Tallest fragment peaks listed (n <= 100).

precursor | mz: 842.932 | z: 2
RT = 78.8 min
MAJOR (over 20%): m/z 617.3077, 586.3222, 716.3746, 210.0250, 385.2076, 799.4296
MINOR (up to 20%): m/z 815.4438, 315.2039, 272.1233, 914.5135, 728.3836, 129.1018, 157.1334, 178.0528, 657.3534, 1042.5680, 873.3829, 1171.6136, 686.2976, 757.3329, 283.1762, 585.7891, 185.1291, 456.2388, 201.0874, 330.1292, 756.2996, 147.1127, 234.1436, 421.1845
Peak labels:
129.1018	y1-H2O+
147.1127	y1+
157.1334	a2+
185.1291	b2+
201.0874	AE internal
330.1292	AEE internal
385.2076	b4+
421.1845	y3+
617.3077	y5+
716.3746	y6+
815.4438	y7+
914.5135	y8+
1042.5680	y10+
1171.6136	y11+
Best candidate: AIAEEEGAVVVPVC(cam)NK (confidence 99%)
Modified residues: carbamidomethylation on C14
Elemental formula: C72H121N19O25S
Intensity explained: 56%
Cleavages seen: 10 of 15
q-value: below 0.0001
Precursor neutral mass: 1683.849 Da
Order not shown by the fragments: A1-I2, A3-E4, G7-A8, P12-V13, C14-N15

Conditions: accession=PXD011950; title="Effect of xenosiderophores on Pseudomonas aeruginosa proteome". The sample comes from Pseudomonas aeruginosa PAO1. enzyme=trypsin. The mass spectrometer was Q Exactive.